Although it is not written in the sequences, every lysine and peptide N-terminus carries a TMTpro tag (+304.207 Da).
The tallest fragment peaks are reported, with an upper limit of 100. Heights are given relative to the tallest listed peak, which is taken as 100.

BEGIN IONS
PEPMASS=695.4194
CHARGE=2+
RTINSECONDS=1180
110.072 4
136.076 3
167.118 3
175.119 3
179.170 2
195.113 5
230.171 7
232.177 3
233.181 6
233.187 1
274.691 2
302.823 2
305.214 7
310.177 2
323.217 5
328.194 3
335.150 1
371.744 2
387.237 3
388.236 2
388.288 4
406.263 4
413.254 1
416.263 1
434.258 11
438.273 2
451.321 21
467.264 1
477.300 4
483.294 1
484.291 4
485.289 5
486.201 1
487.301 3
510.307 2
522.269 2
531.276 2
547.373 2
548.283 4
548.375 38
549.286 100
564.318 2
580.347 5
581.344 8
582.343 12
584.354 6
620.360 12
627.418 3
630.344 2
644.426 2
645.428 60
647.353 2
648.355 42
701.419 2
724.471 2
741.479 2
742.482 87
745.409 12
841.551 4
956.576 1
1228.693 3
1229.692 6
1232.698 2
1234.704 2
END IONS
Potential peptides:
1. EDVPPPK, probability 0.99
Modified residues: only the fixed ones | Molecular formula: C51[13C]14H106N10[15N]4O18 | Calculated monoisotopic mass: 1388.8161 Da | Mass error: +5.9 ppm | Matched intensity: 75% | Backbone bonds with an ion: 6 of 6 | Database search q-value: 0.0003 | From protein: Coxsackievirus and adenovirus receptor homolog (Cxadr, P97792)
Peaks accounted for:
167.118	PP-CO internal
195.113	PP internal
305.214	whole tag
371.744	y4++
406.263	a1
434.258	b1
451.321	y1
531.276	b2-H2O
548.375	y2
549.286	b2
620.360	a3
627.418	y3-H2O
630.344	b3-H2O
645.428	y3
648.355	b3
724.471	y4-H2O
742.482	y4
745.409	b4
841.551	y5
956.576	y6

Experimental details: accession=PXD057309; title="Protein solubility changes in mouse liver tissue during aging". Material from Mus musculus was analysed. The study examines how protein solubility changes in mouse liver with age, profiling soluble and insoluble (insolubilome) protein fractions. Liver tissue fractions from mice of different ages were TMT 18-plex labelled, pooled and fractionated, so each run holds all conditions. Experimental condition: run type: fraction series; material: liver; fraction: 22. Proteolytic enzyme: trypsin. Acquisition: HCD on Orbitrap Exploris 480.